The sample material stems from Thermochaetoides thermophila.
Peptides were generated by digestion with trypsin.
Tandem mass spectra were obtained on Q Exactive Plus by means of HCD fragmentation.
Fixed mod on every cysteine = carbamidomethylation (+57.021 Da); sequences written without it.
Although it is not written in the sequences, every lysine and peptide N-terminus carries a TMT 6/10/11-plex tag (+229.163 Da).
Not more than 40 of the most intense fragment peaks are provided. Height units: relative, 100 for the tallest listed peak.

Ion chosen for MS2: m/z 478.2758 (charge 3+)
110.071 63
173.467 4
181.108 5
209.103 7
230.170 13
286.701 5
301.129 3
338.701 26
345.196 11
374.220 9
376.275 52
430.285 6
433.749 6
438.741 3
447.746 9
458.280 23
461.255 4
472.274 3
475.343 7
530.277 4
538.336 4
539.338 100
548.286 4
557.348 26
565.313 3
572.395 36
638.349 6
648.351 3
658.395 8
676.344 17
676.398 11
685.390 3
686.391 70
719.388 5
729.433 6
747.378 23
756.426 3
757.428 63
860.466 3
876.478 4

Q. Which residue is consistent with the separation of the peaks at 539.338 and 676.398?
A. The distance between the peaks is 137.060, which fits the residue mass of histidine (H), 137.059.

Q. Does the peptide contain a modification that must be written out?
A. No, none.

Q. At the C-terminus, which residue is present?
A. K, that is, lysine.

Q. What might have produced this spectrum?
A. DIVEAHYK [near certain, 99%]

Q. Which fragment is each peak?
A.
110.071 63 immonium H
173.467 4 unknown
181.108 5 int AH-CO
209.103 7 int AH
230.170 13 intact tag
286.701 5 unknown
301.129 3 int HY
338.701 26 y3²⁺
345.196 11 b1
374.220 9 y4²⁺
376.275 52 y1
430.285 6 a2
433.749 6 unknown
438.741 3 y5²⁺
447.746 9 b6²⁺
458.280 23 b2
461.255 4 unknown
472.274 3 p-H2O³⁺
475.343 7 unknown
530.277 4 unknown
538.336 4 unknown
539.338 100 y2
548.286 4 unknown
557.348 26 b3
565.313 3 unknown
572.395 36 unknown
638.349 6 unknown
648.351 3 unknown
658.395 8 a4
676.344 17 unknown
676.398 11 y3
685.390 3 unknown
686.391 70 b4
719.388 5 unknown
729.433 6 a5
747.378 23 unknown
756.426 3 unknown
757.428 63 b5
860.466 3 unknown
876.478 4 y5
Apparently also in the isolation window: SGSSQALPVK, charge 3, m/z 477.96; its peaks: 461.26 -> b3 | 475.34 -> y2 | 548.29 -> b4 | 572.40 -> y3 | 676.34 -> b5 | 747.38 -> b6 | 860.47 -> b7